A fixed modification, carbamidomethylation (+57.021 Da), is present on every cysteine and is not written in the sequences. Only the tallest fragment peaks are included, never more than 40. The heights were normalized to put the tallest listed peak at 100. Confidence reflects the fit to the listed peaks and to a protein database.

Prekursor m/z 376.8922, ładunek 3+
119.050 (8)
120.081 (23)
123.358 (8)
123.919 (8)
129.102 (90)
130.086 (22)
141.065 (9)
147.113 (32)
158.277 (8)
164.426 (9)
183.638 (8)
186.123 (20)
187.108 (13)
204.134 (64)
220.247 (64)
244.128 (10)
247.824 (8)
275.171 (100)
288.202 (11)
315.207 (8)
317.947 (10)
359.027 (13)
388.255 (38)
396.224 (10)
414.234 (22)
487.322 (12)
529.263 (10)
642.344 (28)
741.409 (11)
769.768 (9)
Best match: KGDQ(deam)VIVIAGK 95%
Mods: deamidation on Q4
Theoretical neutral mass: 1127.6550 Da
Intensity explained: 64%
Bonds covered: 7 of 10
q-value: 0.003
Residues whose order the peaks leave open: K1-G2, D3-V5
Annotated peaks: 129.102 y1-H2O, 130.086 y1-NH3, 147.113 y1, 186.123 b2, 187.108 y2-NH3, 204.134 y2, 275.171 y3, 388.255 y4, 487.322 y5, 529.263 b5, 642.344 b6, 741.409 b7

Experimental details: Sample details: organism: Homo sapiens; material: ancient dental calculus. Proteins were subjected to digestion with trypsin.